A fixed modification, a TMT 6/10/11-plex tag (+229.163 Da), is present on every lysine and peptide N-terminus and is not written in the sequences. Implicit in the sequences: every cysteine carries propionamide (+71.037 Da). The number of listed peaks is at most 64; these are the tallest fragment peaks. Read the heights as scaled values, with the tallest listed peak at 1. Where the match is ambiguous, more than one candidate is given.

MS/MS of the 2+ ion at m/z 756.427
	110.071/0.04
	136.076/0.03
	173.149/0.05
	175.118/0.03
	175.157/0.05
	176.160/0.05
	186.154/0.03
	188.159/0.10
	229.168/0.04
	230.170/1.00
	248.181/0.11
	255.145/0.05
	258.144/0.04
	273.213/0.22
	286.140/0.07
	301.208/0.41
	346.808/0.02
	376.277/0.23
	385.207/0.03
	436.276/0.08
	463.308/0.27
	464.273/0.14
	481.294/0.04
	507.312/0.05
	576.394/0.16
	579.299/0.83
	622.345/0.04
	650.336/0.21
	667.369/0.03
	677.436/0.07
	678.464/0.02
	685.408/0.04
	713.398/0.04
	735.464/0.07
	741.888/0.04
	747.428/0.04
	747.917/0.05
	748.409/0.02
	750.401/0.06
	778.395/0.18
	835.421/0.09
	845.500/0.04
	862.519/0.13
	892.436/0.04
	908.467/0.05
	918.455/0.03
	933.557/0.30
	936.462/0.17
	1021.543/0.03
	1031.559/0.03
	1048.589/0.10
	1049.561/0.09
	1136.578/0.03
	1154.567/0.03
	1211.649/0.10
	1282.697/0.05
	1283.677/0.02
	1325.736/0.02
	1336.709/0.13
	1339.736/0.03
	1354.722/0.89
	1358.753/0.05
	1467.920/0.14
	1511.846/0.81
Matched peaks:
ion	m/z
imm Y	136.076
intact tag	230.170
a1	273.213
b1	301.208
y1	376.277
a2	436.276
y2	463.308
b2	464.273
y3	576.394
b3	579.299
a4	622.345
b4	650.336
y4	677.436
precursor-18(2+)	747.428
precursor-17(2+)	747.917
a5	750.401
b5	778.395
b6	835.421
y6-17	845.500
y6	862.519
a7	908.467
b7-18	918.455
y7	933.557
b7	936.462
y8-17	1031.559
y8	1048.589
b8	1049.561
b9	1136.578
y9	1211.649
precursor	1511.846
Assignment: AYDAQGTLSK, probability 99%
Elemental formula: C61[13C]8H112N14[15N]2O21 | Monoisotopic mass: 1510.8397 Da | Stretches of unproven order: none

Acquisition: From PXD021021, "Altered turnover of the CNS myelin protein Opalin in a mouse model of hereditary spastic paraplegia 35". The sample analysed here came from Mus musculus. Experimental condition: material: brain myelin; mixed conditions: wild type and FA2H knockout at 6, 13 and 17 months. The proteins were cleaved with trypsin. MS/MS acquired on LTQ Orbitrap Velos. Multiply charged fragments may be listed at their singly charged m/z, since the data were charge-deconvoluted.